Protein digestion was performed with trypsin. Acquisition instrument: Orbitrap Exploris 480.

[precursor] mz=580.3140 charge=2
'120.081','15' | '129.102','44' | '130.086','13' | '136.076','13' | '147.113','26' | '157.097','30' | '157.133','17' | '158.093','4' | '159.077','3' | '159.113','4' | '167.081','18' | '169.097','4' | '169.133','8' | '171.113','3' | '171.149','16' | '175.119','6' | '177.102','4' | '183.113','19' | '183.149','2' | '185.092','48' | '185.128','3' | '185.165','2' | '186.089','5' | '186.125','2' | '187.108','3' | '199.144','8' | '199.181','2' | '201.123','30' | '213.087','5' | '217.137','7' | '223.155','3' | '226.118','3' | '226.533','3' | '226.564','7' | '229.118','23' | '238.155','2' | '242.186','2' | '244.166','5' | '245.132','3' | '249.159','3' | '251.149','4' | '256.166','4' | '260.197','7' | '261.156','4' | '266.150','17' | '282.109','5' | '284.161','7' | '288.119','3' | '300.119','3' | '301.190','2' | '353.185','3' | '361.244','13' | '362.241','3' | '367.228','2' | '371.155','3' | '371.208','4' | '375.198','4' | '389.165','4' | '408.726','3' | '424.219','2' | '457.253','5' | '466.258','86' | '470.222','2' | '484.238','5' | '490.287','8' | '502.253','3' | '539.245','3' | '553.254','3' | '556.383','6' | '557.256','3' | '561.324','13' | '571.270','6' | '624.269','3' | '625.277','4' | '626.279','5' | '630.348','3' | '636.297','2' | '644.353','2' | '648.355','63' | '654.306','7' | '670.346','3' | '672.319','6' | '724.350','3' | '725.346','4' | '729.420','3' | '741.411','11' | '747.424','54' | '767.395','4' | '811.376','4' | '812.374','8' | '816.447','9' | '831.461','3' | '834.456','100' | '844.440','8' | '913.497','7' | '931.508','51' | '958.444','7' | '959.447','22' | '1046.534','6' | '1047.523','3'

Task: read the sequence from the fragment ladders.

Precursor: m/z 580.3140; charge: 2+; neutral mass: 1158.613 Da.

y-ion ladder, read starting at the C-terminus, from H2O plus a proton (19.018):
y1 147.113: +128.095 = K
y2 260.197: +113.084 = L/I
y3 361.244: +101.047 = T
y4 490.287: +129.043 = E
y5 561.324: +71.037 = A
y6 648.355: +87.031 = S
y7 747.424: +99.069 = V
y8 834.456: +87.032 = S
y9 931.508: +97.052 = P
y10 1046.534: +115.026 = D
From the end of the y ladder to the whole peptide (MH+): 113.09 = L/I

b series, read from the N-terminus, beginning at a proton (1.007):
b2 229.118: +228.111 = possibly D + L/I, or E + V, or M + P (order not shown)
b(n) 670.346: +441.228 = a gap that this step does not resolve

We match the spectrum to LDPSVSAETLK, calculated mass 1158.613 Da. Caveat: nothing in these steps tells L from I.

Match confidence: almost certain, 99%
Peaks accounted for: 129.102 y1-H2O, 130.086 y1-NH3, 147.113 y1, 157.097 PS-CO internal, 159.077 SA internal, 159.113 SV-CO internal, 167.081 PS-H2O internal, 169.097 SV-H2O internal, 185.092 PS internal, 187.108 SV internal, 201.123 a2, 213.087 DP internal, 229.118 b2, 242.186 y2-H2O, 260.197 y2, 266.150 PSV-H2O internal, 282.109 DPS-H2O internal, 284.161 PSV internal, 288.119 SAE internal, 300.119 DPS internal, 361.244 y3, 389.165 SAET internal, 408.726 y8-H2O²⁺, 457.253 y9-H2O²⁺, 466.258 y9²⁺, 490.287 y4, 561.324 y5, 571.270 PSVSAE internal, 630.348 y6-H2O, 648.355 y6, 670.346 b7, 729.420 y7-H2O, 747.424 y7, 816.447 y8-H2O, 834.456 y8, 913.497 y9-H2O, 931.508 y9, 1046.534 y10